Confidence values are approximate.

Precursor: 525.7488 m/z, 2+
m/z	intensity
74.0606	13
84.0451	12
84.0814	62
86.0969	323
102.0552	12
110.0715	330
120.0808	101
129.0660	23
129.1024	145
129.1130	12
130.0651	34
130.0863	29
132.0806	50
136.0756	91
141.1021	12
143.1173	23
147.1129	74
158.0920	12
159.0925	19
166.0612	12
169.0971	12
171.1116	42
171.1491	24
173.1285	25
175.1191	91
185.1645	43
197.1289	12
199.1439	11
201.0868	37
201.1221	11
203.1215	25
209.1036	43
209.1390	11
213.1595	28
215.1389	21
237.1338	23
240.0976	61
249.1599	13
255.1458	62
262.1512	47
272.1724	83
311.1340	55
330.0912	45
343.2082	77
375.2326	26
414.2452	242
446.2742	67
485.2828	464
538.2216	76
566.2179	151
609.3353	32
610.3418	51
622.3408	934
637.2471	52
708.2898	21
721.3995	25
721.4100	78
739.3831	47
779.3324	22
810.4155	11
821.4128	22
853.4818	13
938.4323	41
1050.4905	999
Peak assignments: 1050.4905: parent, 622.3408: y6, 485.2828: y5, 110.0715: H immonium, 414.2452: y4, 566.2179: b4, 175.1191: y1, 272.1724: y2, 721.4100: y7, 343.2082: y3, 538.2216: a4, 255.1458: y2-NH3, 330.0912: b2, 209.1036: int. HA, 237.1338: int. VH, 779.3324: b7, 708.2898: b6, 159.0925: W immonium, 169.0971: int. AP, 129.1130: R immonium, 158.0920: y1-NH3, 141.1021: int. AP-CO, 209.1390: int. VH-CO
Plausible peptides:
1. C(+39.99)WVHAAAPR: 0.75

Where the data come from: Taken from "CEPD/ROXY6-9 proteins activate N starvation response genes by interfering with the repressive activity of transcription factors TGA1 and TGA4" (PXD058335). Derived from Arabidopsis thaliana. Recorded for this sample: strain: Col-0; material: root; treatment: biotin 150 µM, 1 h; extract: streptavidin pull-down of biotinylated proteins. Protein digestion was performed with trypsin. The mass spectrometer was Q Exactive HF. Processing: isotope clusters collapsed and converted to charge 1; other peaks left as measured.